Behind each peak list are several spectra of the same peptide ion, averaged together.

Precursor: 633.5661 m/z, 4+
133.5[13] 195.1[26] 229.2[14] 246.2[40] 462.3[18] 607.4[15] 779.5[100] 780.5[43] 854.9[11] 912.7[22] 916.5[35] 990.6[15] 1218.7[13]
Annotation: 246.2: y(2) +AR | 462.3: y(4) +SE | 779.5: y(7) +FGL | 916.5: y(8) +H | 854.9: y(16)^2+ | 912.7: y(17)^2+ +D | 229.2: y(2)-17 | 195.1: b(2)-17 | 780.5: y(7) M+1
Shortlist:
  NPWPNVDAHSGVLLN[Deamidated]HFGLSEAR	0.75
  NPWPN[Deamidated]VDAHSGVLLNHFGLSEAR	0.10
  anything else	0.15
These differ only in where the modification sits.

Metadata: The sample was sourced from Zea mays. The technique used to fragment the peptides was HCD. The fragment scans are low resolution (about ±0.5 m/z).